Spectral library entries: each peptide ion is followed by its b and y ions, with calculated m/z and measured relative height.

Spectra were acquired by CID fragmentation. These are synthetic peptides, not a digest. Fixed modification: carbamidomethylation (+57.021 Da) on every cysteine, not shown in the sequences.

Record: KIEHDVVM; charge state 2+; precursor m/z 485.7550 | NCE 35
150.058 | 6 <y(1)>,
249.127 | 23 <y(2)>,
348.195 | 3 <y(3)>,
361.695 | 15 <b(6)^2+>,
371.229 | 3 <b(3)>,
411.229 | 100 <b(7)^2+>,
463.222 | 14 <y(4)>,
623.315 | 6 <b(5)>,
722.383 | 43 <b(6)>,
729.324 | 1 <y(6)>,
821.452 | 20 <b(7)>

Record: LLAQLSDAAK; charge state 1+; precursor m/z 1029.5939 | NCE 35
289.187 | 3 <y(3)>,
298.213 | 7 <b(3)>,
404.214 | 23 <y(4)>,
426.271 | 40 <b(4)>,
491.246 | 66 <y(5)>,
539.355 | 34 <b(5)>,
604.330 | 75 <y(6)>,
626.387 | 19 <b(6)>,
732.389 | 22 <y(7)>,
741.414 | 72 <b(7)>,
803.426 | 100 <y(8)>,
812.451 | 69 <b(8)>,
883.488 | 63 <b(9)>,
916.510 | 11 <y(9)>

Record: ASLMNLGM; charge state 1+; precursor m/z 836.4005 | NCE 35
272.160 | 2 <b(3)>,
320.164 | 3 <y(3)>,
403.201 | 2 <b(4)>,
434.207 | 16 <y(4)>,
517.244 | 26 <b(5)>,
565.247 | 11 <y(5)>,
630.328 | 100 <b(6)>,
687.349 | 32 <b(7)>

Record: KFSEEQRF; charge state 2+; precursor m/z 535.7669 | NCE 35
166.086 | 7 <y(1)>,
276.171 | 27 <b(2)>,
322.187 | 6 <y(2)>,
354.669 | 1 <y(5)^2+>,
363.203 | 3 <b(3)>,
398.185 | 2 <y(6)^2+>,
450.246 | 45 <y(3)>,
453.227 | 45 <b(7)^2+>,
471.719 | 7 <y(7)^2+>,
492.245 | 21 <b(4)>,
579.289 | 20 <y(4)>,
621.288 | 14 <b(5)>,
708.331 | 14 <y(5)>,
795.363 | 96 <y(6)>,
905.448 | 3 <b(7)>,
942.432 | 100 <y(7)>

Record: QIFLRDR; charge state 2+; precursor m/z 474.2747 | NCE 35
175.119 | 63 <y(1)>,
242.150 | 4 <b(2)>,
290.146 | 8 <y(2)>,
353.703 | 11 <y(5)^2+>,
387.219 | 2 <b(6)^2+>,
389.218 | 2 <b(3)>,
410.245 | 6 <y(6)^2+>,
446.247 | 8 <y(3)>,
559.331 | 4 <y(4)>,
658.404 | 6 <b(5)>,
706.399 | 11 <y(5)>,
773.430 | 100 <b(6)>,
819.484 | 3 <y(6)>

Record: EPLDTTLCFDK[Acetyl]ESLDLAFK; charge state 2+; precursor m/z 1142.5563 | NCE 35
365.218 | 9 <y(3)>,
478.302 | 10 <y(4)>,
556.261 | 2 <b(5)>,
593.329 | 21 <y(5)>,
604.314 | 11 <y(10)^2+>,
657.309 | 2 <b(6)>,
706.413 | 9 <y(6)>,
746.337 | 1 <b(12)^2+>,
770.393 | 7 <b(7)>,
793.445 | 30 <y(7)>,
814.405 | 2 <y(13)^2+>,
864.929 | 1 <y(14)^2+>,
903.909 | 1 <b(15)^2+>,
915.453 | 4 <y(15)^2+>,
922.488 | 26 <y(8)>,
930.424 | 4 <b(8)>,
960.451 | 1 <b(16)^2+>,
972.967 | 4 <y(16)^2+>,
995.969 | 2 <b(17)^2+>,
1029.509 | 4 <y(17)^2+>,
1069.504 | 2 <b(18)^2+>,
1077.492 | 5 <b(9)>,
1078.035 | 8 <y(18)^2+>,
1092.594 | 25 <y(9)>,
1192.519 | 6 <b(10)>,
1207.620 | 39 <y(10)>,
1354.689 | 49 <y(11)>,
1362.625 | 3 <b(11)>,
1491.667 | 4 <b(12)>,
1514.720 | 100 <y(12)>,
1578.699 | 1 <b(13)>,
1627.804 | 26 <y(13)>,
1691.783 | 3 <b(14)>,
1728.851 | 14 <y(14)>,
1806.810 | 2 <b(15)>,
1829.899 | 5 <y(15)>,
1919.894 | 2 <b(16)>,
1944.926 | 3 <y(16)>,
1990.931 | 3 <b(17)>

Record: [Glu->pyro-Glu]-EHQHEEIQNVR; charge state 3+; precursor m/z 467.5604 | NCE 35
175.119 | 10 <y(1)>,
249.098 | 37 <b(2)>,
257.611 | 5 <b(4)^2+>,
258.648 | 8 <y(4)^2+>,
274.187 | 10 <y(2)>,
315.190 | 9 <y(5)^2+>,
322.133 | 17 <b(5)^2+>,
377.157 | 12 <b(3)>,
379.711 | 2 <y(6)^2+>,
386.654 | 67 <b(6)^2+>,
388.230 | 58 <y(3)>,
443.196 | 44 <b(7)^2+>,
444.233 | 7 <y(7)^2+>,
507.225 | 26 <b(8)^2+>,
512.762 | 18 <y(8)^2+>,
514.216 | 18 <b(4)>,
516.289 | 100 <y(4)>,
564.247 | 12 <b(9)^2+>,
576.791 | 22 <y(9)^2+>,
613.781 | 6 <b(10)^2+>,
629.373 | 36 <y(5)>,
643.258 | 7 <b(5)>,
758.416 | 9 <y(6)>,
772.301 | 44 <b(6)>,
885.385 | 11 <b(7)>,
887.458 | 5 <y(7)>